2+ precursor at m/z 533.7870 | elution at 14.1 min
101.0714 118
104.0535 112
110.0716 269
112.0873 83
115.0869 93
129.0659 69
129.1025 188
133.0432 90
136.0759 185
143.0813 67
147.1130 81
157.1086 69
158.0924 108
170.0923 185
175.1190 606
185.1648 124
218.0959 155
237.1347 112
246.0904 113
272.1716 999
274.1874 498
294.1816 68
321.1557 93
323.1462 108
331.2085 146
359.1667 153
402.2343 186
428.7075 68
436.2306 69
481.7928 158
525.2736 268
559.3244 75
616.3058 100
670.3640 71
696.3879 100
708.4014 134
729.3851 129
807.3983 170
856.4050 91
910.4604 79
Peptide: RSDVSALYR (firm)
PTMs: none
Molecular formula: C45H75N15O15
Precursor mass error: +2.6 ppm
Matched intensity: 30%
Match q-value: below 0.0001
Order not shown by the fragments: S2-D3, V4-A6
Fragment annotation:
  112.0873 imm. R-NH3
  136.0759 imm. Y
  157.1086 y(1)-H2O
  158.0924 y(1)-NH3
  175.1190 y(1)
  321.1557 y(2)-NH3
  359.1667 b(3)
  525.2736 prec-NH3(2+)
  616.3058 b(6)
  708.4014 y(6)
  729.3851 b(7)
  910.4604 y(8)

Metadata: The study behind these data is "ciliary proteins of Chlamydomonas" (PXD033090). The analysed material came from Chlamydomonas reinhardtii. Sample conditions: strain: 21gr (CC-1690, mt+); genotype: wild type; material: cilia. Digestion protease: trypsin. Instrument: Q Exactive HF, HCD.